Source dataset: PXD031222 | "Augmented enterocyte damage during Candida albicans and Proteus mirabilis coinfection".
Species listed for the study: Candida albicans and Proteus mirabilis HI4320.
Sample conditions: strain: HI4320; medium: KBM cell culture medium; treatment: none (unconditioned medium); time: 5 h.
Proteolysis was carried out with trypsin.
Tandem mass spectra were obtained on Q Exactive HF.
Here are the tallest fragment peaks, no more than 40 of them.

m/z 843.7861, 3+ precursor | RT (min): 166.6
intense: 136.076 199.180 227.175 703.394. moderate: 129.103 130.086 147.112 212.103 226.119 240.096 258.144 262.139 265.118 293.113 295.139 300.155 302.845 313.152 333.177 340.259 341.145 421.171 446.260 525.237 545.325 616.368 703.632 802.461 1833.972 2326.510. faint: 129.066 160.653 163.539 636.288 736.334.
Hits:
1. LLLPNTPENTTLYEQVSAVLADK (probable)
Mods: none
Theoretical neutral mass: 2528.3374 Da
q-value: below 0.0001
Source protein: Outer membrane protein assembly factor BamC (nlpB, B4EY77)
Species: Proteus mirabilis
Measured neutral mass: 2528.336 Da
Order not shown by the fragments: P4-Q15
Identified fragments: {"y1-H2O": 129.103, "y1-NH3": 130.086, "immonium Y": 136.076, "y1": 147.112, "a2": 199.180, "int(PN)": 212.103, "b2": 227.175, "int(VSA)": 258.144, "y2": 262.139, "int(YE-CO)": 265.118, "int(YE)": 293.113, "int(PNT-H2O)": 295.139, "int(LAD)": 300.155, "int(PNT)": 313.152, "y3": 333.177, "b3": 340.259, "int(PEN)": 341.145, "int(YEQ)": 421.171, "y4": 446.260, "y5": 545.325, "y6": 616.368, "y7": 703.394, "y8": 802.461}